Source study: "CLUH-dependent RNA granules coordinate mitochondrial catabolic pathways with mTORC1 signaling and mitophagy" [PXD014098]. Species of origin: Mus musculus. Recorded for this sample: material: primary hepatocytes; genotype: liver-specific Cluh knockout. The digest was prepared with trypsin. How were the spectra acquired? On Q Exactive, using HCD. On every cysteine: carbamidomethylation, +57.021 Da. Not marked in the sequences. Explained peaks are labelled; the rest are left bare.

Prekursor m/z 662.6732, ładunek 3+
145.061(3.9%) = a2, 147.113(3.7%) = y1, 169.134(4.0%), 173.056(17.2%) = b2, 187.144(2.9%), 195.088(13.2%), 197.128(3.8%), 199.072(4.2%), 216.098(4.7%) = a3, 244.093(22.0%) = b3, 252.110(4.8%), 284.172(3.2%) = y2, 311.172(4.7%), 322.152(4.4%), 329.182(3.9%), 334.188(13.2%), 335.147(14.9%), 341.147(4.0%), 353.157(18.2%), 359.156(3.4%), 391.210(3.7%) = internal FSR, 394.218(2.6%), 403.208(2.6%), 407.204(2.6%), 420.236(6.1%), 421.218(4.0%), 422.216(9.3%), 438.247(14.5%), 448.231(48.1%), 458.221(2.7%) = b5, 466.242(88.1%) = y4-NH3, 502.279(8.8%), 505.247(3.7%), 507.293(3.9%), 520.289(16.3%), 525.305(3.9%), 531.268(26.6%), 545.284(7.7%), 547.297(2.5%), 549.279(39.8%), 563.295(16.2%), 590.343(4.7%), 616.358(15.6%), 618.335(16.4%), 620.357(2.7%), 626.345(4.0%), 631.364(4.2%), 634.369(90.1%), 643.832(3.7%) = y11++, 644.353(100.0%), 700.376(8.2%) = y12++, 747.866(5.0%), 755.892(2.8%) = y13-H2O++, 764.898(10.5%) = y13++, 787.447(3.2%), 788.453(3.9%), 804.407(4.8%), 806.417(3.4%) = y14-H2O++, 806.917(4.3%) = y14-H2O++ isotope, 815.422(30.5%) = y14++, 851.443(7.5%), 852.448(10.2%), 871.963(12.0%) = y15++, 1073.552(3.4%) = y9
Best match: DGALTQ[Deamidated]LNVAFSREQAHK
Certainty: almost certain
PTMs: deamidation on Q6 | Precursor mass error: +0.6 ppm | Explained intensity: 28% | Protein: NADPH--cytochrome P450 reductase (Por, P37040) | Position in protein: 585-602 | Stretches of unproven order: D1-G2, N8-V9, A10-A16